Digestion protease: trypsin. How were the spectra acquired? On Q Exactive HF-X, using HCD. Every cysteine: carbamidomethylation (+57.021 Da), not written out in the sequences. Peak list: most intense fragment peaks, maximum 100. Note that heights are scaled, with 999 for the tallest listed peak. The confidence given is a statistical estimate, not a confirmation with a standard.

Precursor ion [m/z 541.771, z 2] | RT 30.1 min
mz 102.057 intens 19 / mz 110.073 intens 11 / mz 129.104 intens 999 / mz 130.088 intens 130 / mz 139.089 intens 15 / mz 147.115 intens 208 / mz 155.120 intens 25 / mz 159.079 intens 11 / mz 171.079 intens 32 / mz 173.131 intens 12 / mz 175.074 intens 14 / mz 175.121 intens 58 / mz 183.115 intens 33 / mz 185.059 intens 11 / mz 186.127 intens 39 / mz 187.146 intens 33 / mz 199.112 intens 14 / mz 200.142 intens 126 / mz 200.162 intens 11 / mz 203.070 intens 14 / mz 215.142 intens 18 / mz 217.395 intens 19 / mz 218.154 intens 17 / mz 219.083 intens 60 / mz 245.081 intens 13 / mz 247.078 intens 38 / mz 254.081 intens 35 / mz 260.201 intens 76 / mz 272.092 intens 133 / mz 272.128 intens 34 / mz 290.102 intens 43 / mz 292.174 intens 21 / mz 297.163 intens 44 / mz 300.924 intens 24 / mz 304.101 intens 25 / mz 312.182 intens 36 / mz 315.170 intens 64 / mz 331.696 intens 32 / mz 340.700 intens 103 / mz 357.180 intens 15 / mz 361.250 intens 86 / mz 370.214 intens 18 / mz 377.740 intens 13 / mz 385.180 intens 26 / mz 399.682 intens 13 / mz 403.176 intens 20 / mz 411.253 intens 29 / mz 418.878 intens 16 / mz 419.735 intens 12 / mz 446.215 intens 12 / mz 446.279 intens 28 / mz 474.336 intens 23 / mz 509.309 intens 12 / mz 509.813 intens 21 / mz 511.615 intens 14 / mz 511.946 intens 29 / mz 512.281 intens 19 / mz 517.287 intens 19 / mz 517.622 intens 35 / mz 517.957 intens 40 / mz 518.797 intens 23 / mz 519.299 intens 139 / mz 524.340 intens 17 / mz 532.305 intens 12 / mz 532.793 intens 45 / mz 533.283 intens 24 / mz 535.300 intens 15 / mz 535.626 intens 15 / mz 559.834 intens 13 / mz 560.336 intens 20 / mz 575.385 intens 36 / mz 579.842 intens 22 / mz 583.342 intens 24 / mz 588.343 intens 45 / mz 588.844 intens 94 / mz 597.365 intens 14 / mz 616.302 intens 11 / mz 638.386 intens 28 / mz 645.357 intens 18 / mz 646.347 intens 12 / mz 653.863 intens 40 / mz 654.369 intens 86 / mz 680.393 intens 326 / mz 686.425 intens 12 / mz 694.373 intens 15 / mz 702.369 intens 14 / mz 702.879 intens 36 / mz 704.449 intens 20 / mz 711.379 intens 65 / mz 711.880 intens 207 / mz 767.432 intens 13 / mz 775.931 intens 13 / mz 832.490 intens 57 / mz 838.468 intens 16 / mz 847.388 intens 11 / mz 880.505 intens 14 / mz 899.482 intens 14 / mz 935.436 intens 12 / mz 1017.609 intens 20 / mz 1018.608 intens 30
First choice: EDAENLVHR
Confidence in the match: 0.90
PTMs: none
Elemental formula: C44H71N15O17
Backbone bonds with an ion: 7 of 8
Neutral mass: 1081.527 Da
Ions assigned: {"175.121": "y1", "312.182": "y2", "411.253": "y3", "638.386": "y5", "102.057": "a1", "524.340": "y4", "838.468": "y7", "245.081": "b2", "767.432": "y6", "419.735": "y7^2+", "110.073": "imm H"}
Another precursor seems to contribute: AKDMGTGKEQTITIK, 3+, precursor 540.97. Ions: y1 147.115, b2 200.142, y2 260.201, b3 315.170, y3 361.250, b4 446.215, y4 474.336, y5 575.385, y7 832.490, y9 1017.609